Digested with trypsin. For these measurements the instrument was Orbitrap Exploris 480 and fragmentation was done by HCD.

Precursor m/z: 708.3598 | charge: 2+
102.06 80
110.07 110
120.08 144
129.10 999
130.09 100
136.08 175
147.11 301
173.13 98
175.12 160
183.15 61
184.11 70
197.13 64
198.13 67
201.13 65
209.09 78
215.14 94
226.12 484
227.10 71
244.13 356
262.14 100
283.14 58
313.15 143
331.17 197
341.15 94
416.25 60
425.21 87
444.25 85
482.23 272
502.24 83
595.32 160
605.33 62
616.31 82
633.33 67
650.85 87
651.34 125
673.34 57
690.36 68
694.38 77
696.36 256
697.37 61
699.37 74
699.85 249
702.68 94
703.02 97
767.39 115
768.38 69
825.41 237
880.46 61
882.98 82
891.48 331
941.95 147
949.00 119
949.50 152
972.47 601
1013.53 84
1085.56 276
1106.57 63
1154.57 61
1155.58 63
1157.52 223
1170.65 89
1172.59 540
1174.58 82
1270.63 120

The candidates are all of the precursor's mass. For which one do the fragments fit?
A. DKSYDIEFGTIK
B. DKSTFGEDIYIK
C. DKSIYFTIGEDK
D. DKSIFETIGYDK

DKSIFETIGYDK, option D. Series b and y, matched ions: 7 for A, 6 for B, 10 for C and 15 for D.

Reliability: very high
Peak identities:
* 129.10 = y1-H2O
* 972.47 = y8
* 1172.59 = y10
* 226.12 = b2-H2O
* 244.13 = b2
* 147.11 = y1
* 1085.56 = y9
* 482.23 = y4
* 696.36 = y6
* 699.85 = precursor-NH3^2
* 825.41 = y7
* 331.17 = b3
* 136.08 = imm. Y
* 595.32 = y5
* 120.08 = imm. F
* 313.15 = b3-H2O
* 262.14 = y2
* 130.09 = y1-NH3
* 173.13 = int. SI-CO
* 215.14 = int. TI
* 650.85 = y11^2
* 425.21 = y3
* 444.25 = b4
* 102.06 = imm. E
* 227.10 = b2-NH3
* 201.13 = int. SI
* 197.13 = int. TI-H2O
* 1155.58 = y10-NH3
* 1154.57 = b10
* 416.25 = a4